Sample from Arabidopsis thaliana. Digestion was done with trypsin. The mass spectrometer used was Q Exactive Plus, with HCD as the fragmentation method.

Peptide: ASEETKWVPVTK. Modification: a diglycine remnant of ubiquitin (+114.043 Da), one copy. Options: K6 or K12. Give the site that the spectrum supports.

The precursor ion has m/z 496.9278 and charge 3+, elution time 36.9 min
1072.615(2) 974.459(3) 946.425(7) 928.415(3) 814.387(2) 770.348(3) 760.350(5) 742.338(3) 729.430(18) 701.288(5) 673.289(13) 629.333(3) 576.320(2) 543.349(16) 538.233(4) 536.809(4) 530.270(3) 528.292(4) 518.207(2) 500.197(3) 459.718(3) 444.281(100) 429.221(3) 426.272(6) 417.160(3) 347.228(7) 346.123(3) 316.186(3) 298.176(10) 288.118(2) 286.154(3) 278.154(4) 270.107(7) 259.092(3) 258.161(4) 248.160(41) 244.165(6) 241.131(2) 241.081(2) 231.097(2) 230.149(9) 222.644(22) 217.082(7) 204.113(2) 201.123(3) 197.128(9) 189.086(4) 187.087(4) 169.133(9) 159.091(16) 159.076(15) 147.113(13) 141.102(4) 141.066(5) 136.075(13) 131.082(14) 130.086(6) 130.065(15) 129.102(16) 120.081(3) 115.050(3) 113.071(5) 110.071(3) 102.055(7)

Supporting ion data: y4^2 at 222.644, y2 at 248.160 and y4 at 444.281. Fit: K6, not K12. The modified residue is K6: ASEETK(+114.04)WVPVTK.

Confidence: 99%
Fragment assignments:
immonium E: 102.055
y1-H2O: 129.102
y1-NH3: 130.086
a2: 131.082
b2-H2O: 141.066
y1: 147.113
b2: 159.076
immonium W: 159.091
internal VP-CO: 169.133
internal SE-CO: 189.086
internal VP: 197.128
internal VT: 201.123
internal SE: 217.082
y4^2: 222.644
y2-H2O: 230.149
internal ET: 231.097
internal EE-H2O: 241.081
y2: 248.160
internal WV-CO: 258.161
internal EE: 259.092
b3-H2O: 270.107
internal WV: 286.154
b3: 288.118
internal PVT: 298.176
internal SEE: 346.123
y3: 347.228
b4: 417.160
y4-H2O: 426.272
internal K(+114.04)W: 429.221
y4: 444.281
b5-H2O: 500.197
b5: 518.207
y8-NH3^2: 528.292
internal TK(+114.04)W: 530.270
y8^2: 536.809
y5: 543.349
y6: 729.430
b6-H2O: 742.338
b6: 760.350
b7-H2O: 928.415
b7: 946.425
y8: 1072.615